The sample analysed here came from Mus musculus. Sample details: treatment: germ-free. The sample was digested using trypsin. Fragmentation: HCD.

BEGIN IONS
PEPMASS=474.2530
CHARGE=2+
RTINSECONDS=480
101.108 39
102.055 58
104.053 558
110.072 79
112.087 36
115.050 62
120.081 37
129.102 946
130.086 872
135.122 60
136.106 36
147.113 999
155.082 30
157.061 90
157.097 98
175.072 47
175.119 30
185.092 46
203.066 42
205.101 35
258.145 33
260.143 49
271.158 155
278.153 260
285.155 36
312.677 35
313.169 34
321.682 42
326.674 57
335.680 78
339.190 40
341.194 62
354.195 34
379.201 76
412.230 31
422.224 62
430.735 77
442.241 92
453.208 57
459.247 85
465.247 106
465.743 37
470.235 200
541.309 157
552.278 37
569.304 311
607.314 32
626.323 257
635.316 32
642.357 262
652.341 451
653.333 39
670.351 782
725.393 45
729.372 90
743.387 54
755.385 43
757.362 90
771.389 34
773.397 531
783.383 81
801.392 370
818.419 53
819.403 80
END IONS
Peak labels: 147.113 is y1 +K; 278.153 is y2 +M; 379.201 is y3 +T; 607.314 is y5 +EV; 430.735 is y7²⁺ +PR; 185.092 is b2 +SP; 341.194 is b3 +R; 470.235 is b4 +E; 569.304 is b5 +V; 285.155 is b5²⁺; 670.351 is b6 +T; 335.680 is b6²⁺; 801.392 is b7 +M; 129.102 is y1-H2O; 130.086 is y1-NH3; 260.143 is y2-H2O; 422.224 is y7-NH3²⁺; 453.208 is b4-NH3; 552.278 is b5-NH3; 652.341 is b6-H2O; 326.674 is b6-H2O²⁺; 783.383 is b7-H2O; 157.097 is a2; 442.241 is a4; 541.309 is a5; 642.357 is a6; 773.397 is a7; 465.247 is parent-H2O²⁺; 465.743 is parent-NH3²⁺; 101.108 is immonium K; 102.055 is immonium E; 104.053 is immonium M; 112.087 is immonium R-NH3
Possible identities:
1) SPREVTMK - high
Mods: none
Monoisotopic mass: 946.4906 Da
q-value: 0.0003
Protein: Spectrin alpha chain, non-erythrocytic 1 (Sptan1, P16546)
Position in protein: 982-989
Species: Mus musculus
Measured neutral mass: 946.491 Da
Order taken from the database: none